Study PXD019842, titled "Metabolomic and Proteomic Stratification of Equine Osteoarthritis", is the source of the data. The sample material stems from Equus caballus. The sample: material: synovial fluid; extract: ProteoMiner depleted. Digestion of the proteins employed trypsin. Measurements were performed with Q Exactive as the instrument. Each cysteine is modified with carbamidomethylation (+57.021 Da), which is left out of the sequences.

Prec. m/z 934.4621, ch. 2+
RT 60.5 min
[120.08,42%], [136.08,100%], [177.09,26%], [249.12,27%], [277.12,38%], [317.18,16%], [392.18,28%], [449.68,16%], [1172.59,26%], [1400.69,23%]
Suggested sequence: FELELRPTGEVEQYSA
Confidence in the match: 90%
Lower-ranked matches: none
PTMs: none | Bonds covered: 4 of 15 | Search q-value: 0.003 | From protein: Apolipoprotein B (APOB, A0A3Q2HRX3) | Protein's organism: Equus caballus | Peptide ends: one end was not made by the enzyme
Assignments: 120.08 [imm F], 136.08 [imm Y], 177.09 [y2], 249.12 [a2], 277.12 [b2], 1172.59 [b10], 1400.69 [b12]